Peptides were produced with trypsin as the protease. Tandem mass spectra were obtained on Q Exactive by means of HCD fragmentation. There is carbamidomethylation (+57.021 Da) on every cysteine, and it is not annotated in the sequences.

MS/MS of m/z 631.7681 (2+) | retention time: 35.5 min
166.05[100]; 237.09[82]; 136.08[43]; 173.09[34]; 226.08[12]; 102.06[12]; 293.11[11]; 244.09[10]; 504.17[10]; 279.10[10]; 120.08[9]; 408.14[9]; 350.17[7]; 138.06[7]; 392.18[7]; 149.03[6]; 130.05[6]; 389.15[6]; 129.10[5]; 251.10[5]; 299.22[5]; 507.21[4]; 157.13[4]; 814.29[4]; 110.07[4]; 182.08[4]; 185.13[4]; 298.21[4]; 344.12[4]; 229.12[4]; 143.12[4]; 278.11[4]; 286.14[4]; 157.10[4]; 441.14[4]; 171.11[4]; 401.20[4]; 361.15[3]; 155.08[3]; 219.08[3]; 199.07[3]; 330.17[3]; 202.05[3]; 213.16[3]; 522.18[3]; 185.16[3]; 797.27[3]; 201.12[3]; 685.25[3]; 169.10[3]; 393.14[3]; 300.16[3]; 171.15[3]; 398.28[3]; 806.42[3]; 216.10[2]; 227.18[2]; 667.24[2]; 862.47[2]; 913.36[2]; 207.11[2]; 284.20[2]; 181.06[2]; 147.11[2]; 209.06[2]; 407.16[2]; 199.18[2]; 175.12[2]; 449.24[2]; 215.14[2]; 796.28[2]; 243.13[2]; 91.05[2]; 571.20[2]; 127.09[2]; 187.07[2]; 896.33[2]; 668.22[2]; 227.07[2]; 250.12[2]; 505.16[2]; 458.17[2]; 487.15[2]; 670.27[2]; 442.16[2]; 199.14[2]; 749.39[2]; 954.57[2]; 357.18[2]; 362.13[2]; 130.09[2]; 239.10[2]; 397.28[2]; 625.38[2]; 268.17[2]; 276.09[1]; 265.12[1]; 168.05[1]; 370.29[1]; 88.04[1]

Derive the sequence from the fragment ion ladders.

The precursor ion (m/z 631.7681, charge 2+) has a neutral mass of 1261.522 Da.

Series: y; read from: C-terminus; start: water plus a proton (19.018):
y1 166.05: +147.03 = M(+15.99)
y2 237.09: +71.04 = A
y3 350.17: +113.08 = L/I
y4 449.24: +99.07 = V
Going from the last y ion to the whole peptide (MH+): 813.29 = residues not identified by this step

b series (read from the N-terminus; start 1.007, a proton):
b2 244.09: +243.08 = possibly D + Q, or E + N, or G + W (order not shown)
b3 407.16: +163.07 = Y
b4 522.18: +115.02 = D
b5 685.25: +163.07 = Y
b6 814.29: +129.04 = E
b7 913.36: +99.07 = V
How far from the last b ion to MH+ minus water? 331.16 = residues not identified by this step

Reading, N- to C-terminus: (243.08 Da)YDYEVLAM[+15.9949] (unresolved stretches are given as masses). Read L as L or I.

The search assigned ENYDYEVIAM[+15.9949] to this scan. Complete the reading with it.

EN weighs 243.086, for the gap of 243.08.
Calculated mass 1261.517 Da; observed 1261.522 Da.

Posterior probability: 0.99
Peak annotations: 166.05 y1, 237.09 y2, 350.17 y3, 449.24 y4, 244.09 b2, 407.16 b3, 522.18 b4, 685.25 b5, 814.29 b6, 913.36 b7, 173.09 y2-CH4SO, 219.08 y2-H2O, 226.08 b2-H2O, 227.07 b2-NH3, 389.15 b3-H2O, 504.17 b4-H2O, 505.16 b4-NH3, 667.24 b5-H2O, 668.22 b5-NH3, 796.28 b6-H2O, 797.27 b6-NH3, 896.33 b7-NH3, 102.06 a1, 216.10 a2, 157.13 int(IA-CO), 185.13 int(IA), 185.16 int(VI-CO), 201.12 int(EV-CO), 213.16 int(VI), 229.12 int(EV), 250.12 int(NY-CO), 251.10 int(YD-CO), 265.12 int(YE-CO), 278.11 int(NY), 279.10 int(YD), 284.20 int(VIA), 293.11 int(YE), 392.18 int(YEV), 393.14 int(NYD), 408.14 int(DYE), 507.21 int(DYEV), 571.20 int(YDYE), 88.04 immonium D, 136.08 immonium Y